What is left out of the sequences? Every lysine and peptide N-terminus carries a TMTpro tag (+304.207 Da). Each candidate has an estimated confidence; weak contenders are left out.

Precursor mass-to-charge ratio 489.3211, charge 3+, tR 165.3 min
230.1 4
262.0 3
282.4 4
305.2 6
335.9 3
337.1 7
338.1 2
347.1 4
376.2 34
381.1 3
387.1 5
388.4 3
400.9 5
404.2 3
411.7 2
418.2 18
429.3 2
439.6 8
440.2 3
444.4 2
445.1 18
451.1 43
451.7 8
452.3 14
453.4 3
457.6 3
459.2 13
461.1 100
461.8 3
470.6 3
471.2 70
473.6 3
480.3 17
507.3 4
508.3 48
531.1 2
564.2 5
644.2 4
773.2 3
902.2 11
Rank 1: ILLEEIK
Match confidence: 75%
Could also be: LILEELK, 25%
Mass alone cannot separate the I and L versions.
Observed mass: 1464.941 Da
Peak assignments (first sequence):
347.1,y3++
387.1,b4++
411.7,y4++
418.2,b1+
451.1,y1+
451.7,b5++
459.2,y5-H2O++
508.3,b6++
531.1,b2+
564.2,y2+
644.2,b3+
773.2,b4+
902.2,b5+

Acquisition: Origin (species): Bacillus phage SPO1. Recorded for this sample: material: phage-infected cell lysate; extract: soluble protein after heat treatment (PISA); multiplexed conditions: buffer control, 3′3′-cGAMP 200 µM, 3′3′-cGG 200 µM; heat gradient 48–58 °C. The digesting enzyme was trypsin. Instrument and fragmentation method: Orbitrap Eclipse, CID. Expect fragment mass errors of up to 0.5 m/z.